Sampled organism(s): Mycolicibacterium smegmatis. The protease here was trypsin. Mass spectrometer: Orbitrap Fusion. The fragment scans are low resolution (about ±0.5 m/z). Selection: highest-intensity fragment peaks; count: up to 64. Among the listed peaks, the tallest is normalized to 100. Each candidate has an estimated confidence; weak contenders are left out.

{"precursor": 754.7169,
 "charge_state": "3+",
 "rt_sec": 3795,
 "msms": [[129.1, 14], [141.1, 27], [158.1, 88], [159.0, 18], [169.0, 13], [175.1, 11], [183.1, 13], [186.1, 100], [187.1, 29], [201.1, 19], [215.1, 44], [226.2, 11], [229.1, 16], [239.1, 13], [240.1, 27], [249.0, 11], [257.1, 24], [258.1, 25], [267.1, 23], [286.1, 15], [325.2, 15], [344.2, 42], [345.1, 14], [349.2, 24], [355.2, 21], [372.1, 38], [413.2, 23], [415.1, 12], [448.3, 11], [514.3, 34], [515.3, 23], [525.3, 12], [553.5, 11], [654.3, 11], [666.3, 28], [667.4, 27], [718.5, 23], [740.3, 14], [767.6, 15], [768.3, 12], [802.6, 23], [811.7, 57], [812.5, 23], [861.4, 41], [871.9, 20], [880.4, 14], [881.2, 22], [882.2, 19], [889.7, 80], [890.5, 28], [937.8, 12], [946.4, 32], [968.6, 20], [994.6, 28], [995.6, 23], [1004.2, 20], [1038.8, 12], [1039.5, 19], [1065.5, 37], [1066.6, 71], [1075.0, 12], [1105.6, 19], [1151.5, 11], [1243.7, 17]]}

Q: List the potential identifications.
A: {"NAADLGVSVNTDHLDLLTHEK": 0.99}

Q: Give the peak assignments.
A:
m/z 129.1: y1-H2O or b3²⁺
m/z 158.1: a2
m/z 169.0: b2-NH3
m/z 186.1: b2
m/z 229.1: a3
m/z 239.1: b3-H2O
m/z 257.1: b3
m/z 258.1: y2-H2O or y4²⁺
m/z 372.1: b4
m/z 413.2: y3
m/z 514.3: y4
m/z 525.3: b6-NH3
m/z 553.5: y9²⁺
m/z 718.5: y12²⁺
m/z 740.3: y6
m/z 802.6: y14-H2O²⁺
m/z 811.7: y14²⁺
m/z 861.4: y15²⁺
m/z 889.7: y16²⁺
m/z 946.4: y17²⁺
m/z 968.6: y8
m/z 1039.5: y19²⁺
m/z 1065.5: y20-H2O²⁺
m/z 1105.6: y9

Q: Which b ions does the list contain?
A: b2, b3 and b4.

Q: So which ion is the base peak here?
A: m/z 186.1: b2, the first 2 residues (NA), charge 1+.

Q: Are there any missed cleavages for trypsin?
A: Count: 0.

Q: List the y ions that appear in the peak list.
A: y3, y4, y6, y8, y9, y12, y14, y15, y16, y17 and y19.